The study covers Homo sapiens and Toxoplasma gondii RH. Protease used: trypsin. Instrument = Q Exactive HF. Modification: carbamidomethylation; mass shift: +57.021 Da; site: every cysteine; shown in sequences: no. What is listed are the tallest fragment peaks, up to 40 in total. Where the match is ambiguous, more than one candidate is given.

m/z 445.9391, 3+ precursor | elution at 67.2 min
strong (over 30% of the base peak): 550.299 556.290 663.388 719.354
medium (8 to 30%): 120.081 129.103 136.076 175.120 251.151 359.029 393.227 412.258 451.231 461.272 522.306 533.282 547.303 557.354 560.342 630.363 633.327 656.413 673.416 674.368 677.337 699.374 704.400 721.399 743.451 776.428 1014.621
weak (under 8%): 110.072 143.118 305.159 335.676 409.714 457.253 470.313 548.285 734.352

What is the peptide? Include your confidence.
HLEAVLIVADKK (confidence 0.99)

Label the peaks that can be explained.
b5 = 550.299, b6 = 663.388, y5 = 560.342, y6 = 673.416, b4 = 451.231, y4 = 461.272, b10-H2O++ = 522.306, y1-H2O = 129.103, b2 = 251.151, imm. H = 110.072

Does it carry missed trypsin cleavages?
The number of missed sites is 1: after K11.

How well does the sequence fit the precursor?
Referenced to the computed m/z of 445.9380, the error is +2.5 ppm.

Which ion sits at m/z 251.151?
The signal at m/z 251.151 is annotated b2: the first 2 residues (HL), charge 1+.